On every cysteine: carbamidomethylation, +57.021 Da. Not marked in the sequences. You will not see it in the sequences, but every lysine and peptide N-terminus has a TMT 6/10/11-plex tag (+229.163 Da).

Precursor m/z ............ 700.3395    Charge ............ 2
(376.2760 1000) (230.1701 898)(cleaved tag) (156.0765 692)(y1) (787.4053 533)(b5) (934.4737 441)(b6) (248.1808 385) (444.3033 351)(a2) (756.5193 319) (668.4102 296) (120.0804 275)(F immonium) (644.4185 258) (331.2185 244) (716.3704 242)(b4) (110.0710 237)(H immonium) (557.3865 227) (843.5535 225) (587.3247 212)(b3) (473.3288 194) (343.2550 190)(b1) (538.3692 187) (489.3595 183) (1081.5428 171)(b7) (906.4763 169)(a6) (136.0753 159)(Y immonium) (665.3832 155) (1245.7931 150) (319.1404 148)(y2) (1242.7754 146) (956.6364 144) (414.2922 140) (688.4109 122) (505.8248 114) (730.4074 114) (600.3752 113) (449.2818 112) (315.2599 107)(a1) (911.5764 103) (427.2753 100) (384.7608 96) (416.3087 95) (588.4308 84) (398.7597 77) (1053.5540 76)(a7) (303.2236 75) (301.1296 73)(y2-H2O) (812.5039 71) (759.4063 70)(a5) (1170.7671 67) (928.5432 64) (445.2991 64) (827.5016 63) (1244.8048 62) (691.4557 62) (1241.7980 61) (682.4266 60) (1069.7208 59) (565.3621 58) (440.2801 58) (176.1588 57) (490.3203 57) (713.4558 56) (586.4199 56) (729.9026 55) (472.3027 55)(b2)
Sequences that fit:
  LEDEAFFYH: firm, 99%
PTMs: only the fixed ones | Bonds covered: 8 of 8 | Taxon: Mus musculus | Neutral mass: 1398.664 Da | Termini: one end was not made by the enzyme | Residues the ladder does not order: none

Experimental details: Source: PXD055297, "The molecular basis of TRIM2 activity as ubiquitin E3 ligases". Species in the dataset: Homo sapiens and Mus musculus. Digestion protease: trypsin. Acquired with HCD fragmentation.